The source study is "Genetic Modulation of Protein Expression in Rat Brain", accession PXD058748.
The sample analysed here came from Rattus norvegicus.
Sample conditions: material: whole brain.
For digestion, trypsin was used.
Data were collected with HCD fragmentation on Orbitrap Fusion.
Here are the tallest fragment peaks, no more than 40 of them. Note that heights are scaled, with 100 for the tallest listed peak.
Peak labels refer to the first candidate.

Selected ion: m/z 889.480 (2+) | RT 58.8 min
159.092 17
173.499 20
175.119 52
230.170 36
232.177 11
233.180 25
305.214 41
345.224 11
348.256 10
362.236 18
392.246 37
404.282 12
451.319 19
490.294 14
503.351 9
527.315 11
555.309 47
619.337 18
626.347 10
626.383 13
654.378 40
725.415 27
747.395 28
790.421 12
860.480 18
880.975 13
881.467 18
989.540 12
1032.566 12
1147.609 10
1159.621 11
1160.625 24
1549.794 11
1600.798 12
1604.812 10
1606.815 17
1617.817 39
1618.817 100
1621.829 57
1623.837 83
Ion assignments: y1 = 175.119, tag ion = 305.214, b4 = 747.395, b1 = 362.236, b3 = 619.337, b5 = 860.480, imm W = 159.092, b2 = 490.294, y7 = 790.421, y10 = 1159.621, y3 = 345.224
Hits:
* [TMTpro]-GQEQLQSAWTGLR	99%
Elemental formula: C71[13C]7H125N21[15N]2O24; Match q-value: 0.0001; Order not fixed by the main ion series: S7-T10, G11-L12